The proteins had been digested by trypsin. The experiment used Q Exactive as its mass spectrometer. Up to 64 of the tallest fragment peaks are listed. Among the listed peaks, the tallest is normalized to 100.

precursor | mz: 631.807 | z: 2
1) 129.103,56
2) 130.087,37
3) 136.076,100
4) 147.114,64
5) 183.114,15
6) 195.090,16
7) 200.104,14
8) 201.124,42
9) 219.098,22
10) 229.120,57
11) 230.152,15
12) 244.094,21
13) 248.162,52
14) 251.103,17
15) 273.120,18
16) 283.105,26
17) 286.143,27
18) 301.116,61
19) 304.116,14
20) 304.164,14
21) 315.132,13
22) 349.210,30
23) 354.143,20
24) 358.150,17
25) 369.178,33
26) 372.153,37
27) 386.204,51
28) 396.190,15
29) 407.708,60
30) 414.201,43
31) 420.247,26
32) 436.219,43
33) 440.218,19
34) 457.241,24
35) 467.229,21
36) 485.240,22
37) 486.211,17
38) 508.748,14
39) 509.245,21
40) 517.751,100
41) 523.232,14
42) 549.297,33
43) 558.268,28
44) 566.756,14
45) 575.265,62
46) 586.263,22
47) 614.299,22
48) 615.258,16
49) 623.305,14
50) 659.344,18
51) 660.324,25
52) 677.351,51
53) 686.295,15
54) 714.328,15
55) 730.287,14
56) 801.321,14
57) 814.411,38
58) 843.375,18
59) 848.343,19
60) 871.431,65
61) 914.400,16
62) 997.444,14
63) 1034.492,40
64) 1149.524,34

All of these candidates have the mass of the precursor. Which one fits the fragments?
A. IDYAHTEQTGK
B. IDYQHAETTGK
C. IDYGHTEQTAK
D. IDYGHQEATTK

IDYGHQEATTK, labeled D.

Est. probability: 99%
Assignments:
* 129.103 = y1-18
* 130.087 = y1-17
* 136.076 = Y immonium
* 147.114 = y1
* 195.090 = internal GH
* 201.124 = a2
* 229.120 = b2
* 230.152 = y2-18
* 248.162 = y2
* 349.210 = y3
* 358.150 = internal YGH
* 407.708 = y7^2
* 420.247 = y4
* 436.219 = y8^2
* 486.211 = internal YGHQ
* 508.748 = y9-18^2
* 517.751 = y9^2
* 549.297 = y5
* 558.268 = a5
* 566.756 = y10-17^2
* 575.265 = y10^2
* 586.263 = b5
* 659.344 = y6-18
* 660.324 = y6-17
* 677.351 = y6
* 714.328 = b6
* 814.411 = y7
* 843.375 = b7
* 871.431 = y8
* 914.400 = b8
* 997.444 = b9-18
* 1034.492 = y9
* 1149.524 = y10